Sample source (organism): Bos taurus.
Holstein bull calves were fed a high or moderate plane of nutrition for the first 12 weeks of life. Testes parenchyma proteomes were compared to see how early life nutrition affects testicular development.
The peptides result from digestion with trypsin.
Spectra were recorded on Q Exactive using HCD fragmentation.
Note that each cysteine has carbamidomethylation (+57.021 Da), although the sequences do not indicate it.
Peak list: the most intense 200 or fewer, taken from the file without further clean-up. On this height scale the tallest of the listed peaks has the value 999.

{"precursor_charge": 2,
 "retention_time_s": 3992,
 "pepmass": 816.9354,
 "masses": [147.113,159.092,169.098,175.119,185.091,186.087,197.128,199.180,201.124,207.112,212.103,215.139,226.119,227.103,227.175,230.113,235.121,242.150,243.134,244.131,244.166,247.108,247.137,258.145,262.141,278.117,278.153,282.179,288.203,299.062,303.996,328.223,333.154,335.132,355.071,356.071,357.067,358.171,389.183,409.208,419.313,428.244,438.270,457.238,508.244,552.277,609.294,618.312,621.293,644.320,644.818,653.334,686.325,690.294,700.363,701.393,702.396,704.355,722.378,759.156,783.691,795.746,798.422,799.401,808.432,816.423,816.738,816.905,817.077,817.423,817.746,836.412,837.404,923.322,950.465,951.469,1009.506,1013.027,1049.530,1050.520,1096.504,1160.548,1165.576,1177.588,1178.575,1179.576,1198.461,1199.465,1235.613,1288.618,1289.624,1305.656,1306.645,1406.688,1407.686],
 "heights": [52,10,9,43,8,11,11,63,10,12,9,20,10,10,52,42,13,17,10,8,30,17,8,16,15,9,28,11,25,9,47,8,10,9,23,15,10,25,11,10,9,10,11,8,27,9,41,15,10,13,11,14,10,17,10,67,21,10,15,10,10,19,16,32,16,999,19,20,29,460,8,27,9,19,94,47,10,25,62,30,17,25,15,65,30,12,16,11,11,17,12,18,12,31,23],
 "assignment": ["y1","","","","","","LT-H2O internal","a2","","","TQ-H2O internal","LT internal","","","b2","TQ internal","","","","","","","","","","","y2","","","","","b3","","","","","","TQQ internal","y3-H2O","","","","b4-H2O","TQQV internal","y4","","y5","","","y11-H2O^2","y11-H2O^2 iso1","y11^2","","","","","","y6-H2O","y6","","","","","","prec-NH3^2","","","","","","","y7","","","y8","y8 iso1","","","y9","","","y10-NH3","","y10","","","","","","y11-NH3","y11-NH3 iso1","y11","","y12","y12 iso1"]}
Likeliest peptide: LLTQQVNNLTTEMK [confident, 99%]
Modified residues: none | Matched intensity: 27% | Stretches of unproven order: T11-E12